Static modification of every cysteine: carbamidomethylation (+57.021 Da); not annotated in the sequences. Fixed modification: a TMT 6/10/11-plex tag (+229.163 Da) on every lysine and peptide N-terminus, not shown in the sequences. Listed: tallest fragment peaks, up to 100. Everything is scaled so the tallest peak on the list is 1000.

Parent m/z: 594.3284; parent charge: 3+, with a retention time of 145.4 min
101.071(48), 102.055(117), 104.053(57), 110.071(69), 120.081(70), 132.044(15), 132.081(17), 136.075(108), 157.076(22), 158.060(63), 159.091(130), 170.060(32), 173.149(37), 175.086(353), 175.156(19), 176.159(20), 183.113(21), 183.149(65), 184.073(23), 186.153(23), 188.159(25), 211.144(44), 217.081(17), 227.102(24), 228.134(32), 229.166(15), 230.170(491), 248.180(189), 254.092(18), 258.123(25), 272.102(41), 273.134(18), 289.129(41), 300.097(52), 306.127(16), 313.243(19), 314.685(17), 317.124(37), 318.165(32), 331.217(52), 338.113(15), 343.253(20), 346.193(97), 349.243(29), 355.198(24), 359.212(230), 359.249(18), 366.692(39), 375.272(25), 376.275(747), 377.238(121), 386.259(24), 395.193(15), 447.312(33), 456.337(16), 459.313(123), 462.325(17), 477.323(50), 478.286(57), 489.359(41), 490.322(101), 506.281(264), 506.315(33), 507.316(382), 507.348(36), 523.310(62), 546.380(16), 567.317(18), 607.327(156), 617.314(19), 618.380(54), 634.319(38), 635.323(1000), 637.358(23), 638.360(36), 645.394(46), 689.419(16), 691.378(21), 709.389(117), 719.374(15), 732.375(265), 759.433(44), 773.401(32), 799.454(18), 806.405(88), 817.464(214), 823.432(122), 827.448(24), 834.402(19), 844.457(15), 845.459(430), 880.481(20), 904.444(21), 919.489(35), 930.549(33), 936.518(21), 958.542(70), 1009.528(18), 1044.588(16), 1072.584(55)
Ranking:
- EFEPLLNWM[Oxidation]K	fairly high
- EFEPLLNW[Oxidation]MK	very low
Modifications: oxidation on M9; Elemental formula: C78[13C]8H131N15[15N]2O21S; Calculated mass: 1779.9635 Da; Error: -0.1 ppm; Explained intensity: 65%; Bond coverage: 9 of 9; Protein match: Endoplasmin (Hsp90b1, P08113); Residues: 614-623; Protein's organism: Mus musculus; Order taken from the database: none
Fragment ions (best match): 102.055 is immonium E, 104.053 is immonium M, 120.081 is immonium F, 159.091 is immonium W, 183.149 is int. PL-CO, 211.144 is int. PL, 227.102 is int. EP, 228.134 is int. LN, 230.170 is cleaved tag, 331.217 is a1, 355.198 is y3++, 359.212 is b1, 359.249 is y1-NH3, 376.275 is y1, 459.313 is y2-CH4SO, 478.286 is a2, 506.281 is b2, 523.310 is y2, 607.327 is a3, 617.314 is b3-H2O, 635.323 is b3, 645.394 is y3-CH4SO, 691.378 is y3-H2O, 709.389 is y3, 732.375 is b4, 759.433 is y4-CH4SO, 806.405 is y4-NH3, 817.464 is a5, 823.432 is y4, 827.448 is b5-H2O, 845.459 is b5, 919.489 is y5-NH3, 930.549 is a6, 936.518 is y5, 958.542 is b6, 1044.588 is a7, 1072.584 is b7

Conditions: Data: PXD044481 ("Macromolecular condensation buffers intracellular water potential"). The sample was sourced from Mus musculus. Sample conditions: material: primary lung fibroblasts; tmt channels: control, hypoosmotic, hyperosmotic, low temperature, high temperature (duplicates) mixed in one run. Digestion: trypsin. Fragmentation was carried out by HCD, with Q Exactive as the instrument.